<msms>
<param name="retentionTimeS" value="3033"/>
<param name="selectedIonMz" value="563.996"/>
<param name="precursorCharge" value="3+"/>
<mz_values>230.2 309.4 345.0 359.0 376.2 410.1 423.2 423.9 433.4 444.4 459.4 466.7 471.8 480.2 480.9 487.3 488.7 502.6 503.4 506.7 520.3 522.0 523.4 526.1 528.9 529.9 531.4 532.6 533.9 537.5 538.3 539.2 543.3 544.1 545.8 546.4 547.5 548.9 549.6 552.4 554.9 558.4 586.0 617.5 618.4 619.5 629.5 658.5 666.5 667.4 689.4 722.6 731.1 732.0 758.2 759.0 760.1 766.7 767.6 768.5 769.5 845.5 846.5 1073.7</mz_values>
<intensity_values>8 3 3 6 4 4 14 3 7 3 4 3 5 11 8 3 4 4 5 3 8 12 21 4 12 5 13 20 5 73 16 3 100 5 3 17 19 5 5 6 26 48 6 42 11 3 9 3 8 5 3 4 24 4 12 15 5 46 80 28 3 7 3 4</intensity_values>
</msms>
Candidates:
1. (tmt)-EK(tmt)ENNPSGK(tmt) 99%
Formula: C64[13C]12H127N16[15N]3O23; Matched intensity: 29%; Bond coverage: 6 of 8; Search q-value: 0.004; Protein match: Lysine-specific demethylase 2A (KDM2A, Q9Y2K7); Residues whose order the peaks leave open: K2-N4
Explained peaks: 537.5 -> b5^2+; 558.4 -> precursor-H2O^3+; 617.5 -> y4; 423.2 -> y6^2+ or b3^2+; 480.2 -> b4^2+; 618.4 -> y4 M+1; 629.5 -> b7^2+; 666.5 -> y8^2+; 520.3 -> y3; 433.4 -> y2; 586.0 -> b6^2+; 1073.7 -> b5; 376.2 -> y1; 309.4 -> y4^2+

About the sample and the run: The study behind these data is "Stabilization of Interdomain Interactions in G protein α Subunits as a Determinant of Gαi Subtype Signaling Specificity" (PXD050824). Organism of origin: Homo sapiens. Digestion: trypsin. Measured on Orbitrap Fusion (CID). Fragments were measured at unit resolution, so match them within 0.5 m/z.